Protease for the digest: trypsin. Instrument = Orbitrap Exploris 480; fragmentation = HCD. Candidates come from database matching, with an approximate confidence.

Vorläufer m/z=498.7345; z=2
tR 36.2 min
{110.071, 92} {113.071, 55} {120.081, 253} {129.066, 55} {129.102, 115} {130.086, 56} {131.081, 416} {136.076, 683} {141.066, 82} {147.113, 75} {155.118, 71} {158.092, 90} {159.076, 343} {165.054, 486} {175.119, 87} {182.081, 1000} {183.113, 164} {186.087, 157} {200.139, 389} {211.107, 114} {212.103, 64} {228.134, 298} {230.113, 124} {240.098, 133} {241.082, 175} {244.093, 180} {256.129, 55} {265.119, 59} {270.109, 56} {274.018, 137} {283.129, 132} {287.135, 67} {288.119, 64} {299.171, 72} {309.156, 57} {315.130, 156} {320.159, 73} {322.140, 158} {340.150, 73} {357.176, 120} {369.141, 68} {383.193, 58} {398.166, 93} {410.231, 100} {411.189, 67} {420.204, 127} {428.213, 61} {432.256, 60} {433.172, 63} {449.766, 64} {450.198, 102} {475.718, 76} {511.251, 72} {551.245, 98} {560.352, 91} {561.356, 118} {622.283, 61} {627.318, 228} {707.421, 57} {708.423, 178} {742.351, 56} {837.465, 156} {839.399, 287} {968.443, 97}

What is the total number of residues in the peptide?
9 amino acid residues.

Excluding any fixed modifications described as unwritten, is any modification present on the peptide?
No, nothing to report.

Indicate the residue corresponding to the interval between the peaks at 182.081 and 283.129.
The distance between the peaks is 101.048, which fits the residue mass of threonine (T), 101.048.

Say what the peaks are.
182.081 = y1 +Y; 283.129 = y2 +T; 340.150 = y3 +G; 228.134 = b2 +IN; 357.176 = b3 +E; 428.213 = b4 +A; 265.119 = y2-18; 322.140 = y3-18; 450.198 = y4-18; 551.245 = y5-18; 622.283 = y6-18; 211.107 = b2-17; 411.189 = b4-17; 511.251 = b5-18; 200.139 = a2; 287.135 = TQG internal; 315.130 = NEA internal; 136.076 = imm(Y)

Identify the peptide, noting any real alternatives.
INEATQGTY (prob. 99%)

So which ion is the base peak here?
The identity of the m/z 182.081 peak is y1: the last residue (Y), charge 1+.

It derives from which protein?
Oleosin (GLYMA_06G078700, K7KTR9, Glycine max), residues 204 to 212.